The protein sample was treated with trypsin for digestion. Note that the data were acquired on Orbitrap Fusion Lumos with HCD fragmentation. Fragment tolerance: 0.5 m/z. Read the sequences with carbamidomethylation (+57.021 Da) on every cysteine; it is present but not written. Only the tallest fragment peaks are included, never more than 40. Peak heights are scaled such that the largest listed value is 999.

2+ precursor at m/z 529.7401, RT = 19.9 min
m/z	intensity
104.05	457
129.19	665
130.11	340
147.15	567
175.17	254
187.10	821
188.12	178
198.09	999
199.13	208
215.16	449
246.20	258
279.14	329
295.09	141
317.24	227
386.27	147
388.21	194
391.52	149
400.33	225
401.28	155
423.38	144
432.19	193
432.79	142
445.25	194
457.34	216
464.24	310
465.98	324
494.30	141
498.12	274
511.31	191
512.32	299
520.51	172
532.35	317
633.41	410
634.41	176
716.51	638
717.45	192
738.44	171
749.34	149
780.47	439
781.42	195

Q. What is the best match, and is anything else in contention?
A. MM(+15.99)M(+15.99)TSGAAVK, probable or M(+15.99)MM(+15.99)TSGAAVK, outside chance
These differ only in where the modification sits.

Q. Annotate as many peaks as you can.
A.
147.15  y1
246.20  y2
317.24  y3
388.21  y4
445.25  y5
532.35  y6
633.41  y7
780.47  y8
464.24  y9^2
279.14  b2
129.19  y1-H2O
634.41  y7 13C
781.42  y8 13C